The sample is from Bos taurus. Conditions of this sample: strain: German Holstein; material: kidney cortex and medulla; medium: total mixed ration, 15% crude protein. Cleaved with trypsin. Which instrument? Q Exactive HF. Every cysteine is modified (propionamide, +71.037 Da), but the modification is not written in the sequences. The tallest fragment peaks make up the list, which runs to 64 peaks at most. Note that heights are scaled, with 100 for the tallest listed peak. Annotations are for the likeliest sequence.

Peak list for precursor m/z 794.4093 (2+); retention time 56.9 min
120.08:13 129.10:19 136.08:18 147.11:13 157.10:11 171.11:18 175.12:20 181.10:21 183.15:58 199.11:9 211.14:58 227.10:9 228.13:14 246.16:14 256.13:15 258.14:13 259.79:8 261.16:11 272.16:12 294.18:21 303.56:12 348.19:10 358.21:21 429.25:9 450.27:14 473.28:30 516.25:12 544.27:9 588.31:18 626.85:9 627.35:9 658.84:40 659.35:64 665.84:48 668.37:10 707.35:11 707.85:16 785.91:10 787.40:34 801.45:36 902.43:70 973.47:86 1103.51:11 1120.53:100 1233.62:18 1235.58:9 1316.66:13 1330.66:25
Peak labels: 120.08 = imm(F) | 129.10 = a2 | 157.10 = b2 | 171.11 = internal TP-CO | 175.12 = y1 | 181.10 = internal TP-H2O | 183.15 = internal PL-CO | 199.11 = internal TP | 211.14 = internal PL | 228.13 = internal NI | 246.16 = y2 | 256.13 = internal GTP | 258.14 = b3 | 358.21 = internal PLF | 450.27 = b5-H2O | 473.28 = y4 | 544.27 = internal PLFAD | 588.31 = y5 | 659.35 = y6 | 665.84 = y12^2+ | 668.37 = b7-H2O | 707.35 = y13-H2O^2+ | 707.85 = y13-NH3^2+ | 787.40 = y7 | 902.43 = y8 | 973.47 = y9 | 1103.51 = y10-NH3 | 1120.53 = y10 | 1233.62 = y11 | 1330.66 = y12
Match: VGTPLFADQADNIAR (high)
Mods: none; Molecular formula: C69H110N20O23; Calculated mass: 1586.8053 Da; Precursor mass error: -0.8 ppm; Explained intensity: 77%; Measured neutral mass: 1586.804 Da; Specificity: one end was not made by the enzyme